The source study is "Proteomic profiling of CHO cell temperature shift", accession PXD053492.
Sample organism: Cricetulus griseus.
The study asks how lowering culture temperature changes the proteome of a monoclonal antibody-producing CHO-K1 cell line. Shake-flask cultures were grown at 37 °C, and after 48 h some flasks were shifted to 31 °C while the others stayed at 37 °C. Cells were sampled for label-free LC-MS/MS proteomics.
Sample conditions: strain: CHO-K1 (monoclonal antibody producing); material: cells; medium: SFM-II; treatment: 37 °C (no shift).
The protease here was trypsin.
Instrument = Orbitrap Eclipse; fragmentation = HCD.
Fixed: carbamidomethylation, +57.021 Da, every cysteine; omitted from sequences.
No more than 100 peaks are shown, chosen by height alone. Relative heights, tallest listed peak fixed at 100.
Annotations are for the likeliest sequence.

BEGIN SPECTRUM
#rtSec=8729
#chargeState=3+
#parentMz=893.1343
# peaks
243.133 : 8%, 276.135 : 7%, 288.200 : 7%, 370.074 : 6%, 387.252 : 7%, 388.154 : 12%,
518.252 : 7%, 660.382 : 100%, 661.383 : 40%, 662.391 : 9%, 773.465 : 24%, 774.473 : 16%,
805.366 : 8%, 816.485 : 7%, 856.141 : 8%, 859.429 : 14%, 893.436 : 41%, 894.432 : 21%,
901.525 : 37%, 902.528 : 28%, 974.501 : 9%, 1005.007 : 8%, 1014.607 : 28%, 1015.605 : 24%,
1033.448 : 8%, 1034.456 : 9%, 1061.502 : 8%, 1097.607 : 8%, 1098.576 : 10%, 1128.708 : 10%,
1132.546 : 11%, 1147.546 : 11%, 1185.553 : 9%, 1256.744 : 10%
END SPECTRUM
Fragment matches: 288.200 -> y2 +LR | 660.382 -> y5 +PFQ | 773.465 -> y6 +I | 901.525 -> y7 +Q | 1014.607 -> y8 +L | 1256.744 -> y10 +EI | 276.135 -> b2 +QF | 518.252 -> b4 +EL | 859.429 -> b7 +PML | 388.154 -> b3-NH3 | 243.133 -> int. EL | 661.383 -> y5 M+1 | 662.391 -> y5 M+2 | 774.473 -> y6 M+1 | 902.528 -> y7 M+1 | 1015.605 -> y8 M+1
Call: QFELPMLTEGFQEILQIPFQLR - 90%
Modified residues: none | Molecular formula: C125H193N29O34S | Calculated monoisotopic mass: 2676.3985 Da | Precursor mass error: -6.5 ppm | Matched intensity: 65% | Bond coverage: 9 of 21 | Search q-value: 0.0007 | Precursor neutral mass: 2676.381 Da